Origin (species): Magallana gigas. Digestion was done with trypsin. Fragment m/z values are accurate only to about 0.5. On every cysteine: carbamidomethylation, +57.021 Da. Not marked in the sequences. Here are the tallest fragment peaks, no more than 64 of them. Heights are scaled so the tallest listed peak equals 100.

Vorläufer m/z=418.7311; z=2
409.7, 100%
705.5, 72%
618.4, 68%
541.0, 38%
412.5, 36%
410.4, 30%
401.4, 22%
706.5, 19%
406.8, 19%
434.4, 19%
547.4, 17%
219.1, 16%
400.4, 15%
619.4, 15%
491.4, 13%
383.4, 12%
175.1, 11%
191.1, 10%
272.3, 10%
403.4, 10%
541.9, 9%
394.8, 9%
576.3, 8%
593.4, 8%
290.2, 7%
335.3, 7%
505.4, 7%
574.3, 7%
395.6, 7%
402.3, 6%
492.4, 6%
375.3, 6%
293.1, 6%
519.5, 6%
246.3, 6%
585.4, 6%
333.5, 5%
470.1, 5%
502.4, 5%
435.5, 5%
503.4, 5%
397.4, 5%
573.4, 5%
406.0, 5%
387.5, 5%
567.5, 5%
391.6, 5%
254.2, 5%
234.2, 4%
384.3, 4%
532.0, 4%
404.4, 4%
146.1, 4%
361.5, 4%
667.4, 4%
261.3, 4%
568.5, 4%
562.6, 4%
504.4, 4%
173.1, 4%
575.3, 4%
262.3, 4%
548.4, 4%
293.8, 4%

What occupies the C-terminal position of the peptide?
Lysine (K).

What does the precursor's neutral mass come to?
Subtract 1.00728 from the m/z and multiply the result by 2: 835.448 Da.

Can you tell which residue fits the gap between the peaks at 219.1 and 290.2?
The gap comes to 71.1. The residue that fits is alanine (A), residue mass 71.0.

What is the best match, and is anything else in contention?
{"MSALVTSK": "99%"}

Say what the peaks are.
- a(2), 191.1
- b(2), 219.1
- y(2), 234.2
- b(3)-H2O, 272.3
- b(3), 290.2
- y(3), 335.3
- parent-H2O^2+, 409.7
- y(4), 434.4
- y(4) M+1, 435.5
- b(5), 502.4
- y(5), 547.4
- y(5) M+1, 548.4
- b(6)-H2O, 585.4
- y(6), 618.4
- y(6) M+1, 619.4
- y(7), 705.5
- y(7) M+1, 706.5